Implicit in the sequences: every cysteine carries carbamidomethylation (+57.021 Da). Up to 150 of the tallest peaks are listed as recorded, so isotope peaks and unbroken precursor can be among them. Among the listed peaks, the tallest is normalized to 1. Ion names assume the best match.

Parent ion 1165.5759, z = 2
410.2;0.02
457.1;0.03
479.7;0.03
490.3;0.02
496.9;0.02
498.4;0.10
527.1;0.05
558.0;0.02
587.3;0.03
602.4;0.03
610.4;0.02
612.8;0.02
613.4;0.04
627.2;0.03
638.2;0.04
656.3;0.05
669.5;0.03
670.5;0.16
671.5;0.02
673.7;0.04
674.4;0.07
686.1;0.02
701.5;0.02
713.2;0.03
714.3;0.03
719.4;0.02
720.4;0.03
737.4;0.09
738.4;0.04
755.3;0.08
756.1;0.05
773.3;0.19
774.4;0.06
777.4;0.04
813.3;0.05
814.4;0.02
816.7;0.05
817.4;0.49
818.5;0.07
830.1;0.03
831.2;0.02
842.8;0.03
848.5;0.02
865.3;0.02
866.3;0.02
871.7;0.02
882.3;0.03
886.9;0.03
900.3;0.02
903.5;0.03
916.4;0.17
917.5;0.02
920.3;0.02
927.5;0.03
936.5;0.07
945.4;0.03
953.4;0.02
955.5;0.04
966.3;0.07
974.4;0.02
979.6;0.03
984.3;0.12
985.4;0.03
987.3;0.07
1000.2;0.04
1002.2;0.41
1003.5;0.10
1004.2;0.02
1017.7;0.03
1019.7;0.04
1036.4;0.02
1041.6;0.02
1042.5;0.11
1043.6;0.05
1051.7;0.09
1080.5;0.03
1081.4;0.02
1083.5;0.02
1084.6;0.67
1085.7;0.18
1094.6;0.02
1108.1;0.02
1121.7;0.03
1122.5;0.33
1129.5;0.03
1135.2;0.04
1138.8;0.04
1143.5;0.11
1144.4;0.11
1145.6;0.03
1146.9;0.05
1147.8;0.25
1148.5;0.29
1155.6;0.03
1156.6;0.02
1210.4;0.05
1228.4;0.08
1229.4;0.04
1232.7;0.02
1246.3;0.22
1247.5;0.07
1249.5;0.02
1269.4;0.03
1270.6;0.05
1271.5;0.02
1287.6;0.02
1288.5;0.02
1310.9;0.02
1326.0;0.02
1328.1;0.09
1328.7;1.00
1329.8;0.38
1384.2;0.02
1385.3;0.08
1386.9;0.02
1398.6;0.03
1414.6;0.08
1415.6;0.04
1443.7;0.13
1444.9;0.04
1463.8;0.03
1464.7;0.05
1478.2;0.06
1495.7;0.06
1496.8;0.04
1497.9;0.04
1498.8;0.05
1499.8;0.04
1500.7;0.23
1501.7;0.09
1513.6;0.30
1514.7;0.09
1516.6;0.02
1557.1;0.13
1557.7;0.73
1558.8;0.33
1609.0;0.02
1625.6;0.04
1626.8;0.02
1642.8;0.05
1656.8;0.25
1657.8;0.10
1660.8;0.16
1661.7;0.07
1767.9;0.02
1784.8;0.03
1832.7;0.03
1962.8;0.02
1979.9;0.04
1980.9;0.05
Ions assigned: 498.4 [y4] | 670.5 [y6] | 817.4 [y7] | 916.4 [y8] | 1084.6 [y10] | 1328.7 [y12] | 1443.7 [y13] | 1500.7 [y14] | 1557.7 [y15] | 1656.8 [y16] | 1784.8 [y17] | 1051.7 [y20^2] | 674.4 [b6] | 773.3 [b7] | 1002.2 [b10] | 1414.6 [b14] | 1513.6 [b15] | 1660.8 [b16] | 1832.7 [b18] | 1979.9 [b19] | 1042.5 [y20-H2O^2] | 755.3 [b7-H2O] | 813.3 [b8-NH3] | 984.3 [b10-H2O] | 1228.4 [b12-H2O] | 1642.8 [b16-H2O] | 1962.8 [b19-NH3] | 974.4 [a10] | 671.5 [y6 isotope] | 774.4 [b7 isotope] | 814.4 [b8-NH3 isotope] | 818.5 [y7 isotope] | 917.5 [y8 isotope] | 1085.7 [y10 isotope] | 1229.4 [b12-H2O isotope] | 1329.8 [y12 isotope] | 1415.6 [b14 isotope] | 1444.9 [y13 isotope] | 1501.7 [y14 isotope] | 1514.7 [b15 isotope] | 1558.8 [y15 isotope] | 1657.8 [y16 isotope] | 1661.7 [b16 isotope] | 1980.9 [b19 isotope]
ID: VEESTQVGGDPFPAVFGDFLGR[+6.0201] [very high]
Modified residues: a heavy SILAC label on R22 | Formula: C99[13C]6H154N26O34 | Precursor mass error: +2.2 ppm | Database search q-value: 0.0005 | From protein: Filamin-C (Flnc, Q8VHX6) | Protein's organism: Mus musculus | Precursor neutral mass: 2329.137 Da | Stretches of unproven order: V1-E2, E3-T5, P11-F12, P13-A14, G17-D18, L20-R22

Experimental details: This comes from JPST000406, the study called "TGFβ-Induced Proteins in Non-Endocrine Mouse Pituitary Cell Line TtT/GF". Sample from Mus musculus. The sample: strain: TtT/GF; material: cultured cells; silac mix: vehicle (light) and SB431542 TGFβ receptor I inhibitor (heavy); fraction: fraction 1. The digest was prepared with trypsin. The mass spectrometer used for acquisition was LTQ Orbitrap. MS2 resolution: low (0.5 m/z tolerance).